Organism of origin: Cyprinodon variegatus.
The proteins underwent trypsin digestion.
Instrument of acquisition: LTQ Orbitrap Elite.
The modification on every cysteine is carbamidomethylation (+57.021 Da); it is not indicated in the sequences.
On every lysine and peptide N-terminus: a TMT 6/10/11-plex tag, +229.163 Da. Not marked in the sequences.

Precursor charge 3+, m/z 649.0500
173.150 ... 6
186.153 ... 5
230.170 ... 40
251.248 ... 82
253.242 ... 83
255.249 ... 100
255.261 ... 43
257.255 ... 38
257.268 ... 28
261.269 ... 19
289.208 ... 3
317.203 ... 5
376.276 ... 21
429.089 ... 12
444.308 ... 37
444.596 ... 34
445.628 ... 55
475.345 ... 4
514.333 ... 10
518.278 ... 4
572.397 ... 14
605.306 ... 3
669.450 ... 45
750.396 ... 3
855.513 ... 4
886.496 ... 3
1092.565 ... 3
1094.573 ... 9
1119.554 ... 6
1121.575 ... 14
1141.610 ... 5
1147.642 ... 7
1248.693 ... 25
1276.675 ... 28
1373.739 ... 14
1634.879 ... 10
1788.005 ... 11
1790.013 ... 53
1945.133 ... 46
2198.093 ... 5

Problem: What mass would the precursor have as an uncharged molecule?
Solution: 1944.128 Da, from (m/z − 1.00728) × 3.

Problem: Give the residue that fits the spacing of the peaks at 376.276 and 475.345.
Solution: A difference of 99.069 is observed; it matches valine (V), residue mass 99.068.

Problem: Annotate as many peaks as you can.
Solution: 1945.133 prec, 669.450 y_4, 230.170 cleaved tag, 1276.675 b_10, 1248.693 a_10, 376.276 y_1, 1373.739 b_11, 572.397 y_3, 1147.642 b_9, 317.203 b_1, 855.513 y_6, 518.278 b_4, 475.345 y_2, 605.306 b_5, 289.208 a_1

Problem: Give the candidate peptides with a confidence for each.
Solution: SGSGSAGKGEPPVK
Posterior probability: 99%
Competing matches: -